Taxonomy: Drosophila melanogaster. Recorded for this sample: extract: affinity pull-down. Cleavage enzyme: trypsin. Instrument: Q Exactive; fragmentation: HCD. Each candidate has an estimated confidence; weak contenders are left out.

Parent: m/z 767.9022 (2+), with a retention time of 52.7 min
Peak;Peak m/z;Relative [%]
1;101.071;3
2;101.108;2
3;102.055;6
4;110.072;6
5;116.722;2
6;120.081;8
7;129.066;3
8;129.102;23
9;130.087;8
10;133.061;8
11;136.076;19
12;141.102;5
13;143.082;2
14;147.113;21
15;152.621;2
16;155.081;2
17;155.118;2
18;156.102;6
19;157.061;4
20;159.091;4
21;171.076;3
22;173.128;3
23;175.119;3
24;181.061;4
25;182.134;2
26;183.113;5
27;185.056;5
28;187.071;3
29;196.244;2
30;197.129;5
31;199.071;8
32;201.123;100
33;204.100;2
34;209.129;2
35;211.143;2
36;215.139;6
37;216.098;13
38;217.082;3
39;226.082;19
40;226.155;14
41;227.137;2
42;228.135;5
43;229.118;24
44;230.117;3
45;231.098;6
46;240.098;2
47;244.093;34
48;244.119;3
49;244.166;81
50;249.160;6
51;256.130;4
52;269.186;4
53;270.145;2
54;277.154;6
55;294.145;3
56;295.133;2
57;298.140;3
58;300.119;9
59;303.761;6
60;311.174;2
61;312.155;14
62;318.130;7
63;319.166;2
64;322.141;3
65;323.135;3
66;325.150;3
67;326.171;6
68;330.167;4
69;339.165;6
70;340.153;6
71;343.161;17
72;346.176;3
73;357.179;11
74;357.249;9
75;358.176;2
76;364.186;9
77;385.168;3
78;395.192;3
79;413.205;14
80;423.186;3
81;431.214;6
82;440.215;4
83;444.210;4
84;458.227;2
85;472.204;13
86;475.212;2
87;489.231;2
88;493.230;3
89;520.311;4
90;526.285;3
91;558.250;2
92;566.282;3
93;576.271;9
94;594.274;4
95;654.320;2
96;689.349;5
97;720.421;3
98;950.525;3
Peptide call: DINELTESIYIPK, confident
Modified residues: none; Matched intensity: 72%; Protein's organism: Drosophila melanogaster; Observed mass: 1533.790 Da; Order not shown by the fragments: D1-I2, T6-I9
Ion assignments: 147.11 = y1 | 244.17 = y2 | 357.25 = y3 | 520.31 = y4 | 950.53 = y8 | 229.12 = b2 | 343.16 = b3 | 472.20 = b4 | 129.10 = y1-18 | 130.09 = y1-17 | 226.16 = y2-18 | 227.14 = y2-17 | 325.15 = b3-18 | 201.12 = a2 | 444.21 = a4 | 197.13 = int(LT-18) | 199.07 = int(ES-18) | 211.14 = int(IP) | 215.14 = int(LT) | 216.10 = int(NE-28) | 217.08 = int(ES) | 226.08 = int(NE-18) | 228.14 = int(IN) | 231.10 = int(TE) | 244.09 = int(NE) | 249.16 = int(IY-28) | 277.15 = int(IY) | 300.12 = int(TES-18) | 312.16 = int(ESI-18) | 318.13 = int(TES) | 330.17 = int(ESI) | 339.17 = int(INE-18) | 346.18 = int(SIY-18) | 357.18 = int(INE) | 364.19 = int(SIY) | 431.21 = int(LTES) | 458.23 = int(NELT) | 493.23 = int(ESIY) | 101.11 = imm(K) | 102.06 = imm(E) | 136.08 = imm(Y)